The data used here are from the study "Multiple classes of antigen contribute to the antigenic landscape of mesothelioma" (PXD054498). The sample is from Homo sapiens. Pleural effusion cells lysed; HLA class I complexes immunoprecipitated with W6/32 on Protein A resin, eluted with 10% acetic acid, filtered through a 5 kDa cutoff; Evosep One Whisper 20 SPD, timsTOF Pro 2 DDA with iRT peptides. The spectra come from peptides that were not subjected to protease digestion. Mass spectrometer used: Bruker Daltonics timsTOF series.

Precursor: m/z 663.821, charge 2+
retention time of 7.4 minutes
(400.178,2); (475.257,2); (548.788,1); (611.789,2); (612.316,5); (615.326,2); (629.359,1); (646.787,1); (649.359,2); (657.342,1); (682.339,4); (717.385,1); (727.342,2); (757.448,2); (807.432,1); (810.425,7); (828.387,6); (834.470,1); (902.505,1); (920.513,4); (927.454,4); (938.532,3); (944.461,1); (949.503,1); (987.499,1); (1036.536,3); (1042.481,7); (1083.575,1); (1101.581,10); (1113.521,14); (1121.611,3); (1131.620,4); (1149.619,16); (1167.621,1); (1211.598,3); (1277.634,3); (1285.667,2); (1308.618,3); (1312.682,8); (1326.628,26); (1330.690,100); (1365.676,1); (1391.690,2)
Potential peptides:
1. NVADVTDHGTAAR 99%
PTMs: none
Formula: C53H87N19O21
Calculated mass: 1325.6324 Da
Bond coverage: 7 of 12
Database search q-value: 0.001
Taxon: Homo sapiens
Measured neutral mass: 1325.627 Da
Residues the ladder does not order: N1-V2, G9-R13
Fragment ions: 400.178 (b4), 475.257 (y5), 612.316 (y6), 727.342 (y7), 828.387 (y8), 927.454 (y9), 1042.481 (y10), 1113.521 (y11), 1326.628 (parent)